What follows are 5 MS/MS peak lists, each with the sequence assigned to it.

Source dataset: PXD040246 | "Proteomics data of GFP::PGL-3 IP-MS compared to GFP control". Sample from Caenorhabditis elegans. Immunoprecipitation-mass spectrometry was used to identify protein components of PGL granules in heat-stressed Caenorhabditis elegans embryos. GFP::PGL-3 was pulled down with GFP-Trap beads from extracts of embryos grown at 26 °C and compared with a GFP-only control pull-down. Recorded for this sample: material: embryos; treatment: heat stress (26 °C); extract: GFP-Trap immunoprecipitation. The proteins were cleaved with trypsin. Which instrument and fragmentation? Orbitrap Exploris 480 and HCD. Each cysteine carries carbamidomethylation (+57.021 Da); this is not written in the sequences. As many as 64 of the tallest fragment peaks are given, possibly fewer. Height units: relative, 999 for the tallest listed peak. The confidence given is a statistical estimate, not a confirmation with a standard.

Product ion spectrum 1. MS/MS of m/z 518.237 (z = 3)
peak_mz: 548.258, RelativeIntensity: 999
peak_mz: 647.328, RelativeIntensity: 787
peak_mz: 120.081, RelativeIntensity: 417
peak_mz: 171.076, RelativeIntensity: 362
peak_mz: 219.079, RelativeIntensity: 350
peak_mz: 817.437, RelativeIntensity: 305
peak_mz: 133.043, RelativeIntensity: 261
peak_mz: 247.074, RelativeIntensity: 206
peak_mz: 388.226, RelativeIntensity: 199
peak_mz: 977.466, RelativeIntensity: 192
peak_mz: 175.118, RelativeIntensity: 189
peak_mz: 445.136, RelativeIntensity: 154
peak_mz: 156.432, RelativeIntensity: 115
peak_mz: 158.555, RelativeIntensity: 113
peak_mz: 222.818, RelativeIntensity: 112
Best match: DMESICGLVCNVR [0.99]
Molecular formula: C61H105N19O22S3 | Observed mass: 1551.689 Da | Order not shown by the fragments: D1-M2, E3-I5, G7-L8, N11-V12
Fragment annotation:
133.04,immonium C(cam)
175.12,y1
219.08,a2
247.07,b2
388.23,y3
445.14,b4-H2O
548.26,y4
647.33,y5
817.44,y7
977.47,y8

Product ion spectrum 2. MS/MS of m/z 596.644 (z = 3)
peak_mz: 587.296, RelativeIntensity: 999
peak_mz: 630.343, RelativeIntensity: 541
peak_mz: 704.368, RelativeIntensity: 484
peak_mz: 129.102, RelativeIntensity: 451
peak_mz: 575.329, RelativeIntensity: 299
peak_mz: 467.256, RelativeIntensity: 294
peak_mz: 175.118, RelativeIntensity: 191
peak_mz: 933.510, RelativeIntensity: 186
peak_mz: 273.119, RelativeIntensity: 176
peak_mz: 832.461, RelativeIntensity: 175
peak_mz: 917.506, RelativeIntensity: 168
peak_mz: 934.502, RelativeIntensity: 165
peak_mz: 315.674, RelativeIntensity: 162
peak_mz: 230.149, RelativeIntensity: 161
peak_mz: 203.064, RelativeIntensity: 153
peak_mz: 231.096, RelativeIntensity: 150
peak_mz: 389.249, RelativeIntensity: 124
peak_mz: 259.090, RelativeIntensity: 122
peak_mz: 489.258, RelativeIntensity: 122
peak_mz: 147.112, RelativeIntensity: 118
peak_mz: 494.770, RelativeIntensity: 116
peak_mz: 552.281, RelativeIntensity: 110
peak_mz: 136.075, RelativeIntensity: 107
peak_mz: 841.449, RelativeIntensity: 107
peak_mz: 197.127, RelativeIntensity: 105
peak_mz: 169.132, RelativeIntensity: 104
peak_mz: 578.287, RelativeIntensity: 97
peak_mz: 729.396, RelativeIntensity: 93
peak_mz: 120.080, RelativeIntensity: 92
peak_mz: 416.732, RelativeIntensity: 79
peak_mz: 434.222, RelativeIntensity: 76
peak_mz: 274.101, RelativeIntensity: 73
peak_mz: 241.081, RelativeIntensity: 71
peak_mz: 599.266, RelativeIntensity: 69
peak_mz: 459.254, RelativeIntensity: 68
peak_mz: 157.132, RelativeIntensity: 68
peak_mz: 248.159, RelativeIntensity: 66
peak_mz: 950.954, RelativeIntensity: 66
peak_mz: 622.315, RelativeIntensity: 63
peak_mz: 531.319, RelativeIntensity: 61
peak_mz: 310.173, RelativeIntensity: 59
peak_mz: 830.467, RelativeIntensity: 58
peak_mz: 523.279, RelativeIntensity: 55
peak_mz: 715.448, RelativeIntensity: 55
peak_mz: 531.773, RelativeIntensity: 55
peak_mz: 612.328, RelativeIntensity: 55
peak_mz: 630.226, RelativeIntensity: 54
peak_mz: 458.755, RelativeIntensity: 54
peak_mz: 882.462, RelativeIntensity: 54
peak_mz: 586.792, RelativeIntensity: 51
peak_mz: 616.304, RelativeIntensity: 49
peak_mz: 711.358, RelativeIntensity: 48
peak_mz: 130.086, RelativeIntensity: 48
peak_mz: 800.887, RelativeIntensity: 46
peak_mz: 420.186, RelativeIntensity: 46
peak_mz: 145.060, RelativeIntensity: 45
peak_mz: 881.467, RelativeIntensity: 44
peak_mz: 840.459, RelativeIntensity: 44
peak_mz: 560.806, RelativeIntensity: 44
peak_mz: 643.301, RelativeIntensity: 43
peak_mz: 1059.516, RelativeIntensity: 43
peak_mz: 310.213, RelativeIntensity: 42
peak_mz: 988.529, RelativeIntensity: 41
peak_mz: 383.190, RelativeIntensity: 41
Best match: SGQFPVIENSVPVGETK [0.99]
Molecular formula: C79H126N20O27 | Observed mass: 1786.910 Da | Order not shown by the fragments: S1-G2, P5-V6, E8-S10, P12-V13, G14-E15
Fragment annotation:
120.08,immonium F
129.10,y1-H2O
130.09,y1-NH3
145.06,b2
147.11,y1
230.15,y2-H2O
248.16,y2
273.12,b3
310.21,internal PVI
315.67,y6++
383.19,internal PVGE
420.19,b4
434.22,y4
578.29,y11-NH3++
612.33,y6-H2O
616.30,b6
630.34,y6
729.40,b7
1059.52,b10

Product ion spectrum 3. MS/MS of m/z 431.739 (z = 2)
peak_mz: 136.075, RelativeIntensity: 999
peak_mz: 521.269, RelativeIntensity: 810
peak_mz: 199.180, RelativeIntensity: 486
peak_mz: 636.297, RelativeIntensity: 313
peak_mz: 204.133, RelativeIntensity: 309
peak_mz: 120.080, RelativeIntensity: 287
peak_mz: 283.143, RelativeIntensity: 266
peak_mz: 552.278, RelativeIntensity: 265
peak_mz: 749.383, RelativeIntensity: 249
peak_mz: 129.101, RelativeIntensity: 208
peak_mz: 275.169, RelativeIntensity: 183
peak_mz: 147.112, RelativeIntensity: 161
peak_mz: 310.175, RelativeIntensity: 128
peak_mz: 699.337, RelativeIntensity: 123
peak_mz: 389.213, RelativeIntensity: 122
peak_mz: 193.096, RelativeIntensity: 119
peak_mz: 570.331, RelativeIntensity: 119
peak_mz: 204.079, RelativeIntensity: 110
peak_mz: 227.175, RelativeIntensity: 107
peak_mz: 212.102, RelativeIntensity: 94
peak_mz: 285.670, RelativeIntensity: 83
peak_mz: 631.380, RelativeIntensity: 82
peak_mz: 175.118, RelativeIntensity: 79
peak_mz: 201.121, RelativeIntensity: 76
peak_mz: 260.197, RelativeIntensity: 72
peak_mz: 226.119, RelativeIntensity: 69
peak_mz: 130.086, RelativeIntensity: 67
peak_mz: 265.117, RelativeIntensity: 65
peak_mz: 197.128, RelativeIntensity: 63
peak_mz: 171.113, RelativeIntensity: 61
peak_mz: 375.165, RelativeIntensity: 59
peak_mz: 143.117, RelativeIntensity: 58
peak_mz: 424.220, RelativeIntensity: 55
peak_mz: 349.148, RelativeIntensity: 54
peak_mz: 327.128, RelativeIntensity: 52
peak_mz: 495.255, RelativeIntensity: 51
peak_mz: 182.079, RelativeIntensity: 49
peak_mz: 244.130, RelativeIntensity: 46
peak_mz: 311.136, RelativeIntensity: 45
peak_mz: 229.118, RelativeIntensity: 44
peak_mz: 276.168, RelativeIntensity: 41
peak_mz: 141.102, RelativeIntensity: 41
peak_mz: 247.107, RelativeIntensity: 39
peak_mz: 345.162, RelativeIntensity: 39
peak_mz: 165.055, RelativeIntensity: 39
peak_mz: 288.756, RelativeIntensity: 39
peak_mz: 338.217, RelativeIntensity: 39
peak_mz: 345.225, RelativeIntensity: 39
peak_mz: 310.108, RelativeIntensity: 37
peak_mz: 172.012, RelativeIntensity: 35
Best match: ILDPNYK [0.99]
Molecular formula: C40H63N9O12 | Observed mass: 861.463 Da | Order not shown by the fragments: none
Fragment annotation:
129.10,y1-H2O
130.09,y1-NH3
136.08,immonium Y
147.11,y1
199.18,a2
201.12,internal LD-CO
212.10,internal PN
227.18,b2
229.12,internal LD
310.18,y2
327.13,internal DPN
375.17,internal PNY
424.22,y3
521.27,y4
636.30,y5
699.34,b6-NH3
749.38,y6

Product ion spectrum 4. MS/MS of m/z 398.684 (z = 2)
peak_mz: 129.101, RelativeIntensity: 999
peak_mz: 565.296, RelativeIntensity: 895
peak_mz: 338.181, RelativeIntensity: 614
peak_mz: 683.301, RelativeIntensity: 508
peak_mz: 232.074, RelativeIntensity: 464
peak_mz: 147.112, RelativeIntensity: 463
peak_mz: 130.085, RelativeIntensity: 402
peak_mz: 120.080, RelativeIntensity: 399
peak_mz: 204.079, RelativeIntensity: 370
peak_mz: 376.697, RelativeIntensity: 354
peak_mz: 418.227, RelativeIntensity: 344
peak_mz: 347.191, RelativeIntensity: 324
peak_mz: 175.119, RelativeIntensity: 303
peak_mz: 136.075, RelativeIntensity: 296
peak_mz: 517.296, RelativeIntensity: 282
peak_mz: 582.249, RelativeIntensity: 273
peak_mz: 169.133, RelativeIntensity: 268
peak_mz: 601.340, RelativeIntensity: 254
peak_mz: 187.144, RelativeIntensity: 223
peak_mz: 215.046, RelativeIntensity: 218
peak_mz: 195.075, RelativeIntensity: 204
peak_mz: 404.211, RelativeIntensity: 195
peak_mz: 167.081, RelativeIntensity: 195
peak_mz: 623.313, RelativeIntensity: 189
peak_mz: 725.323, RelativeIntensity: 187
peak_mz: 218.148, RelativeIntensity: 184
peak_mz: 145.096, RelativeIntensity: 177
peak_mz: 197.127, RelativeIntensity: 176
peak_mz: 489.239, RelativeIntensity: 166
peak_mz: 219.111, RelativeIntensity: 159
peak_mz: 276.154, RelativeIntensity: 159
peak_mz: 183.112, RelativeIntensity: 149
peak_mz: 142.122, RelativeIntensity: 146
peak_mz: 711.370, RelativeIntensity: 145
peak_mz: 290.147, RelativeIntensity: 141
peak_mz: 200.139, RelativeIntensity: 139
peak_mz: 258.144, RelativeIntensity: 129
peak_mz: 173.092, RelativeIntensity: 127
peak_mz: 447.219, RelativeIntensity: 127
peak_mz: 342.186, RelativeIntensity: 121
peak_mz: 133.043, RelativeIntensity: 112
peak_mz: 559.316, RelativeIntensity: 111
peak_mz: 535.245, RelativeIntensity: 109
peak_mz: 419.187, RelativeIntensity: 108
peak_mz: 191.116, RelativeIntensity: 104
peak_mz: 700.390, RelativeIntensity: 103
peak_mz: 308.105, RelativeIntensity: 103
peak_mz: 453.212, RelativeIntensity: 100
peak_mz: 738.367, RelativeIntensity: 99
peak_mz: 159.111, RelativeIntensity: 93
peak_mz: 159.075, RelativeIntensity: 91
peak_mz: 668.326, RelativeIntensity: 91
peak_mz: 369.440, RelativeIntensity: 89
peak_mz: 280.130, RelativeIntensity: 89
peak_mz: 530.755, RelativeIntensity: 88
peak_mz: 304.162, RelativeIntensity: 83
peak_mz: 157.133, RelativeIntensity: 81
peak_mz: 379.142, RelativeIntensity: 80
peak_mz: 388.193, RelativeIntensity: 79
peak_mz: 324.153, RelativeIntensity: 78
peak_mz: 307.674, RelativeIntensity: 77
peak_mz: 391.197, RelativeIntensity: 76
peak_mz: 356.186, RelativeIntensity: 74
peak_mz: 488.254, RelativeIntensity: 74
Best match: ACFAAEK [0.90]
Molecular formula: C34H53N9O11S | Observed mass: 795.353 Da | Order not shown by the fragments: none
Fragment annotation:
120.08,immonium F
129.10,y1-H2O
130.09,y1-NH3
133.04,immonium C(cam)
147.11,y1
204.08,a2
232.07,b2
258.14,y2-H2O
276.15,y2
290.15,internal FAA
347.19,y3
379.14,b3
418.23,y4
419.19,internal FAAE
565.30,y5
725.32,y6

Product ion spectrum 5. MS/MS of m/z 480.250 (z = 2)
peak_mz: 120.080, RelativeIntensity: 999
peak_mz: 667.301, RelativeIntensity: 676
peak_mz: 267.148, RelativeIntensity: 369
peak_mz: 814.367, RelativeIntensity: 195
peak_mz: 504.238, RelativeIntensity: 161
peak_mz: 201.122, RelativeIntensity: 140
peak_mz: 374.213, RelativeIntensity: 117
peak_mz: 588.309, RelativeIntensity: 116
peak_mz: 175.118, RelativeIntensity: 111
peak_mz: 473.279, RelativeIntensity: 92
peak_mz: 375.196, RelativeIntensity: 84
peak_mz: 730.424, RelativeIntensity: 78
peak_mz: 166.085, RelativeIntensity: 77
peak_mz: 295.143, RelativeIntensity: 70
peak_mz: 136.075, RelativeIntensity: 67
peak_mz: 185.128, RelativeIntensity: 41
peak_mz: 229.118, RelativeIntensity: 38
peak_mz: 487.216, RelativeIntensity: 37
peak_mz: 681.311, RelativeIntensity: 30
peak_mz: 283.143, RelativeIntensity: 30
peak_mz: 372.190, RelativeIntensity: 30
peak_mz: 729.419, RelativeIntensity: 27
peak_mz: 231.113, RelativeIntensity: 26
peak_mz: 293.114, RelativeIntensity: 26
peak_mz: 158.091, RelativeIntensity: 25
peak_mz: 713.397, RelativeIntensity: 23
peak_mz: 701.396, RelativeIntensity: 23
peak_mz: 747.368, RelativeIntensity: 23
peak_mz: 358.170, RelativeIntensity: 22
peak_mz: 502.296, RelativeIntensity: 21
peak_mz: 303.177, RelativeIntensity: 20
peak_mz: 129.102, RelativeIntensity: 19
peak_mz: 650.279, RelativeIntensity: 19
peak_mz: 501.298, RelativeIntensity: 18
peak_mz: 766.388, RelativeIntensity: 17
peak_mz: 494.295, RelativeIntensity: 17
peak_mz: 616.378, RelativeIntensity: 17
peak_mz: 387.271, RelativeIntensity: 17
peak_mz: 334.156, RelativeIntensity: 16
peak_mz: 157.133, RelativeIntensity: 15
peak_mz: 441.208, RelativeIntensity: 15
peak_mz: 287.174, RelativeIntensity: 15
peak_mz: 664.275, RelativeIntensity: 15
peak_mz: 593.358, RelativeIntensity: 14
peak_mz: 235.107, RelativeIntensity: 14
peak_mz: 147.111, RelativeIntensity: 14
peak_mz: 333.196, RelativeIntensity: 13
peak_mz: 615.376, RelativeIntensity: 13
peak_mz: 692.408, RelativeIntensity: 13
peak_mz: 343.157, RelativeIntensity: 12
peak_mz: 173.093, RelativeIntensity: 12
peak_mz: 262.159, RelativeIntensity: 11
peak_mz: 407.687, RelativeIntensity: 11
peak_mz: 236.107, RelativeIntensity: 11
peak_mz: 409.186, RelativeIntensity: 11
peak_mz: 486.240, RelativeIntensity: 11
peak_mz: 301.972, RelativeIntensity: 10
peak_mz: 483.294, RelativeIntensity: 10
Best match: [-17.0265]-QFLDVAQR [0.99]
Molecular formula: C43H66N12O13 | Observed mass: 958.485 Da | Order not shown by the fragments: Q1-F2
Fragment annotation:
120.08,immonium F
158.09,y1-NH3
175.12,y1
231.11,a2
303.18,y2
372.19,b3
374.21,y3
473.28,y4
487.22,b4
588.31,y5
701.40,y6